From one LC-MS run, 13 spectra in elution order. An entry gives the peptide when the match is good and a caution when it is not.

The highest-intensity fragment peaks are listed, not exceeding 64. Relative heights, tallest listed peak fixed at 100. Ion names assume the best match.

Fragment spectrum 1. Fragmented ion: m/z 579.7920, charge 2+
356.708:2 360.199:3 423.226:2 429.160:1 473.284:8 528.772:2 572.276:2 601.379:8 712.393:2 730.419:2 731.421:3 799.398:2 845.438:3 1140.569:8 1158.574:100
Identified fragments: 360.20 y3 +NAR; 473.28 y4 +L; 601.38 y5 +K; 730.42 y6 +E; 845.44 y7 +D; 423.23 y7^2; 429.16 b4; 356.71 y6-H2O^2; 1158.57 precursor
Peptide candidates: {"(pyro)-QTTDEKLNAR": "very high"}
Matched intensity: 88%
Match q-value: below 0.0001

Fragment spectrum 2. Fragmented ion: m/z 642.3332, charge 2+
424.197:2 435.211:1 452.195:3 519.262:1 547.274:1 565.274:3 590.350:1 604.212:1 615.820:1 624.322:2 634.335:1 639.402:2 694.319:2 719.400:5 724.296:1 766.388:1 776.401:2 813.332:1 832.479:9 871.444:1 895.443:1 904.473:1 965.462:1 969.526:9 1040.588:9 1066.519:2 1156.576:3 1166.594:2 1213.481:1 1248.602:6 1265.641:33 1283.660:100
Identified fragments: 590.35 y6; 719.40 y7 +E; 832.48 y8 +I; 969.53 y9 +H; 1040.59 y10 +A; 452.20 b4; 565.27 b5 +I; 694.32 b6 +E; 965.46 b9 +VTA; 1066.52 b10 +T; 424.20 a4; 1283.66 precursor
Peptide candidates: {"ENAHIEVTATAK": "very high"}
Matched intensity: 69%
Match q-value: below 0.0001

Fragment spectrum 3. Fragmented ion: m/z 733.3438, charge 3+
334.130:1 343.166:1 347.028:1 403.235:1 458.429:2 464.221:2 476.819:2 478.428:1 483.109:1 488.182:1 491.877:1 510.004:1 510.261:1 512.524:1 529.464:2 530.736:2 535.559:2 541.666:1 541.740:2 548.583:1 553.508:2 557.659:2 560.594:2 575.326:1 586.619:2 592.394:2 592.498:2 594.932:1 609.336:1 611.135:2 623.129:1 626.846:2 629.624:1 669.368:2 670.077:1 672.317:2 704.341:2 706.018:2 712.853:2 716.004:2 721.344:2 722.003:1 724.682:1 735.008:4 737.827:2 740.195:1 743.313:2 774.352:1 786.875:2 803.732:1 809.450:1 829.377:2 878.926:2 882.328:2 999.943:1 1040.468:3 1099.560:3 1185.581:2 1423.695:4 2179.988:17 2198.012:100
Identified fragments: 510.26 y4; 609.34 y5 +V; 809.45 y7 +LS; 1185.58 y11; 1423.70 y13 +HT; 704.34 y20^3; 343.17 b4; 541.74 b11-H2O^2
Peptide candidates: {"SPGTTHGHHTSSAMLSVESFK": "high"}
Matched intensity: 6%
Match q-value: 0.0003

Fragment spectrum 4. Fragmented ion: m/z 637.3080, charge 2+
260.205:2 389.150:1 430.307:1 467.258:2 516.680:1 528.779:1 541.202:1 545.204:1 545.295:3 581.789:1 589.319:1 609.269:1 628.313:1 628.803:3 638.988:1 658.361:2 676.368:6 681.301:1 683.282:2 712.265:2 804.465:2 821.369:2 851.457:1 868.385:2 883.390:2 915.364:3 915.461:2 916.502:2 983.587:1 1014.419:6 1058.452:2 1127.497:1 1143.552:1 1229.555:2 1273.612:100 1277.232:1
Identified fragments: 430.31 y4; 676.37 y6 +MD; 804.47 y7 +K; 467.26 y8^2 +E; 581.79 y10^2 +ND; 915.36 b8; 1014.42 b9 +V; 1127.50 b10 +L; 658.36 y6-H2O; 712.27 b6-NH3; 628.31 precursor-H2O^2; 628.80 precursor-NH3^2; 1273.61 precursor
Peptide candidates: {"(pyro)-QNDEKMDAVLK": "very high"}
Matched intensity: 79%
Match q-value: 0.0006

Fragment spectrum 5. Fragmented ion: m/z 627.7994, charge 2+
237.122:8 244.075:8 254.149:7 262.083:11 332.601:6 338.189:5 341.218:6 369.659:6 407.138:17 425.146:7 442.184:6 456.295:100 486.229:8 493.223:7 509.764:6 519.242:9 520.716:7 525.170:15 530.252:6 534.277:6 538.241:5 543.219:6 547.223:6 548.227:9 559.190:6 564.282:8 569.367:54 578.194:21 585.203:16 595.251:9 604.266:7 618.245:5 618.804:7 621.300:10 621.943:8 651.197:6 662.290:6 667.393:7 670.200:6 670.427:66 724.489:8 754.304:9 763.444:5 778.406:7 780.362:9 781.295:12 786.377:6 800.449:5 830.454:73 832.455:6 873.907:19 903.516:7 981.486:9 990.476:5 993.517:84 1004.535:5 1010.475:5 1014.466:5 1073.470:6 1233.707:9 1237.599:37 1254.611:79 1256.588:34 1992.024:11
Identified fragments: 456.30 y4; 569.37 y5 +I; 670.43 y6 +T; 830.45 y7 +C(cam); 993.52 y8 +Y; 262.08 b2 +C(cam)T; 425.15 b3 +Y; 244.08 b2-H2O; 407.14 b3-H2O; 781.30 b6-H2O; 618.80 precursor-H2O^2
Peptide candidates: {"C(cam)TYC(cam)TIPLAR": "very high"}
Matched intensity: 45%
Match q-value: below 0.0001

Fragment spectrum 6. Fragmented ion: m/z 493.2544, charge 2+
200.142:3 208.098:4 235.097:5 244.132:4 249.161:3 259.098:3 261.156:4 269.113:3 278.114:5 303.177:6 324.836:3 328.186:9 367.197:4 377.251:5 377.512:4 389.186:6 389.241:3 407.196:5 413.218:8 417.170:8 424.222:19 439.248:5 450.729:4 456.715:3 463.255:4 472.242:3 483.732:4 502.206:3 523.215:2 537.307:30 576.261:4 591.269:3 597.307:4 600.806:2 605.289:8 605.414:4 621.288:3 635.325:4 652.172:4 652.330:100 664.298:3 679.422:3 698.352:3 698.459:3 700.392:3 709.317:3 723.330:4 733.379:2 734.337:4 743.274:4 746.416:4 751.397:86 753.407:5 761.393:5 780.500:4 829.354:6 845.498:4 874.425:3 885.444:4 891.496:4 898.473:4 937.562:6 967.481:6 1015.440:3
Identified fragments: 261.16 y2 +NK; 424.22 y3 +Y; 537.31 y4 +L; 652.33 y5 +D; 751.40 y6 +V; 898.47 y7 +F; 244.13 y2-NH3; 407.20 y3-NH3; 733.38 y6-H2O; 367.20 y6-H2O^2; 278.11 internal-YN; 328.19 internal-VDL
Peptide candidates: {"SFVDLYNK": "very high"}
Matched intensity: 57%
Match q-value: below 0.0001

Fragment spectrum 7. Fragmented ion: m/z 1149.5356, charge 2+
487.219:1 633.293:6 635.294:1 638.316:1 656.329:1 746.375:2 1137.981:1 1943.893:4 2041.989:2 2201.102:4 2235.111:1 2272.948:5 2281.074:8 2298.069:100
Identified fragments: 633.29 y5; 746.38 y6 +I; 656.33 b6; 638.32 b6-H2O; 2298.07 precursor
Peptide candidates: {"EQVEGISTNYNM(ox)GLITNNER": "low"}

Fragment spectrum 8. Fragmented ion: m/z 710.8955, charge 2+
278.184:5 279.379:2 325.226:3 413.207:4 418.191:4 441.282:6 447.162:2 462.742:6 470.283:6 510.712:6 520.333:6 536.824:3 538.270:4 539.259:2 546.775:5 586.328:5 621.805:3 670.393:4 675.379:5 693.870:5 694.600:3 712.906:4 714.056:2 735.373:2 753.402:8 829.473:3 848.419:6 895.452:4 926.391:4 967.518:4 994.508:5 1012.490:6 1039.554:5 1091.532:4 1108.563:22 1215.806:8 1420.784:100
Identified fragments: 538.27 y4; 1108.56 y10; 675.38 y12^2 +LK; 441.28 b5; 735.37 y6-NH3; 1091.53 y10-NH3; 753.40 b8-NH3; 1420.78 precursor
Peptide candidates: {"ALKAGIDTITFDR": "high"}
Matched intensity: 55%
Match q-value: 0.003

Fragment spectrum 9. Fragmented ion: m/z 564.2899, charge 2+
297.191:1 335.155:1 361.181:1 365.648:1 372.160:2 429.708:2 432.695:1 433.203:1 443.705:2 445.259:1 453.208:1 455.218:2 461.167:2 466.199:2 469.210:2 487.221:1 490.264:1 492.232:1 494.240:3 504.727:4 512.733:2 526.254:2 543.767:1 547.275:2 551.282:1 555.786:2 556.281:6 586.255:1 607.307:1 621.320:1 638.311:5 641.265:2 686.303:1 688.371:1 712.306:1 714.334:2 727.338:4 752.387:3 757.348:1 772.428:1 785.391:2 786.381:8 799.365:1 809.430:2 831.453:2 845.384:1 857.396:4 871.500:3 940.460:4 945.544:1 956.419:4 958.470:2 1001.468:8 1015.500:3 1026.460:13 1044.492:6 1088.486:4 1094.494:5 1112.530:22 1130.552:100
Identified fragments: 551.28 y5; 638.31 y6 +S; 785.39 y7 +F; 490.26 b5; 555.79 precursor-NH3^2
Peptide candidates: {"LGTAFSFAGEK": "high"}
Matched intensity: 4%
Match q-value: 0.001

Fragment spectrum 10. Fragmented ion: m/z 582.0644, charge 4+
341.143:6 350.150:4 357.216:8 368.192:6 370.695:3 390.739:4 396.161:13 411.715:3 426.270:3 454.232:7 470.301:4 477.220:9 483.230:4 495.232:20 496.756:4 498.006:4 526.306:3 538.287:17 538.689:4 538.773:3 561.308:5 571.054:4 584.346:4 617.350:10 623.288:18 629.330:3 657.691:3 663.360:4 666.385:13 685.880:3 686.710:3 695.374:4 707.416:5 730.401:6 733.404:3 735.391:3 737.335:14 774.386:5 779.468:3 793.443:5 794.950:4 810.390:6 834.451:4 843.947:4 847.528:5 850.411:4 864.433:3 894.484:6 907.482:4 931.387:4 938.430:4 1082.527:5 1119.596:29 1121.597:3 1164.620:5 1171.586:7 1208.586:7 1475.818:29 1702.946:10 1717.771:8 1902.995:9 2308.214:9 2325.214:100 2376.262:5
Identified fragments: 538.29 y4; 666.39 y5 +K; 779.47 y6 +L; 894.48 y7 +D; 1119.60 y9 +PQ; 1475.82 y12 +DKI; 794.95 y13^2 +I; 1702.95 y14 +N; 396.16 b4; 495.23 b5 +V; 623.29 b6 +Q; 737.34 b7 +N; 850.41 b8 +I; 483.23 b9^2 +D; 1903.00 b17; 907.48 y15-NH3^2; 477.22 b5-H2O; 2325.21 precursor; 357.22 internal-IDK; 454.23 internal-IPQD; 470.30 internal-IDKI
Peptide candidates: {"HNGSVQNIDKIPQDLKDLYK": "very high"}
Matched intensity: 62%
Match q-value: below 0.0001

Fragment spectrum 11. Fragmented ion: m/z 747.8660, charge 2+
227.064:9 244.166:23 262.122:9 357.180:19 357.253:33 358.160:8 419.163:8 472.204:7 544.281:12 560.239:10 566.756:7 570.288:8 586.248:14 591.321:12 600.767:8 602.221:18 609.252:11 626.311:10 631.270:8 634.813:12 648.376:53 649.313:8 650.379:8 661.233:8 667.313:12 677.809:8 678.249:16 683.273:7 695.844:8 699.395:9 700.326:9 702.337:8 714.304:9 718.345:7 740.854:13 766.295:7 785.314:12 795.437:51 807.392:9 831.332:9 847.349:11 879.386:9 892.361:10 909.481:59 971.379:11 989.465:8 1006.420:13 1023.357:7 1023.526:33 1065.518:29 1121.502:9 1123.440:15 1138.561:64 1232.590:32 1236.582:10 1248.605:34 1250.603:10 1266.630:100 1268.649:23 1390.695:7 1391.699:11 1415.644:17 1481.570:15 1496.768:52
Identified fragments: 244.17 y2 +PK; 357.25 y3 +L; 648.38 y6 +GYA; 795.44 y7 +F; 909.48 y8 +N; 1023.53 y9 +N; 1138.56 y10 +D; 1266.63 y11 +Q; 357.18 b3 +DLQ; 472.20 b4 +D; 586.25 b5 +N; 847.35 b7 +NF; 1248.61 y11-H2O; 683.27 b6-NH3
Peptide candidates: {"DLQDNNFGYALPK": "very high"}
Matched intensity: 46%
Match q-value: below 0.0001

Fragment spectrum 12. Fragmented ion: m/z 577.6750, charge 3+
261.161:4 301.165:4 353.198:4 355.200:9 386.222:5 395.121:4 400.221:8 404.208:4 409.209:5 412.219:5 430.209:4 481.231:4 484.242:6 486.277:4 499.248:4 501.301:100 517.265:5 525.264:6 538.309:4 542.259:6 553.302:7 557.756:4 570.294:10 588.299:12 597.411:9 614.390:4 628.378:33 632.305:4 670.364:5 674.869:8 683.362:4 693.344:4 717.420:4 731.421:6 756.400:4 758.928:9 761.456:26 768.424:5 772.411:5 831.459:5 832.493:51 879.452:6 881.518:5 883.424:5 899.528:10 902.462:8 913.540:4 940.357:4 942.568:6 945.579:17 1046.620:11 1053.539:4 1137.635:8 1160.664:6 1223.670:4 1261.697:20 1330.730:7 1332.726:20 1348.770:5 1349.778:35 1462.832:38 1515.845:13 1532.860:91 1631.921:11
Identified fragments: 501.30 y4; 614.39 y5 +I; 761.46 y6 +F; 832.49 y7 +A; 945.58 y8 +I; 1046.62 y9 +T; 1160.66 y10 +N; 1261.70 y11 +T; 1348.77 y12 +S; 674.87 y12^2; 731.42 y13^2 +L; 1532.86 y14 +A; 1631.92 y15 +V; 899.53 b9; 1330.73 y12-H2O; 1515.85 y14-NH3; 768.42 b8-H2O; 881.52 b9-H2O; 261.16 internal-FI; 355.20 internal-PEK; 400.22 internal-NTIA
Peptide candidates: {"VVALSTNTIAFIPEKK": "low", "VVALSTNTLAFIPEKK": "low"}
I/L variants: identical fragment masses.

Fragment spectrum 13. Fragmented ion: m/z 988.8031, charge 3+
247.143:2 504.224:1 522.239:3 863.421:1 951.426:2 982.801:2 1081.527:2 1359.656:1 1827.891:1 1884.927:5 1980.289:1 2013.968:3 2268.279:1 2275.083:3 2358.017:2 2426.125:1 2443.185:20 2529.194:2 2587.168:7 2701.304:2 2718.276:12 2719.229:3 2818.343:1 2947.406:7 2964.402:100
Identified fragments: 1827.89 y17; 1884.93 y18 +G; 2013.97 y19 +E; 2275.08 y21 +NF; 2443.19 y23 +PA; 2718.28 y26 +MGS; 1359.66 y26^2; 247.14 b2 +FV; 522.24 b5 +MGS; 951.43 b9; 2818.34 b27; 2426.13 y23-NH3; 504.22 b5-H2O; 982.80 precursor-H2O^3; 2964.40 precursor
Peptide candidates: {"FVMGSPANFEGGNPETGHPINTLGMVYK": "high"}
Matched intensity: 85%
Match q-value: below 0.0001

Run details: Species: Flavobacterium johnsoniae. The proteins underwent trypsin digestion. The spectra were recorded on timsTOF Pro.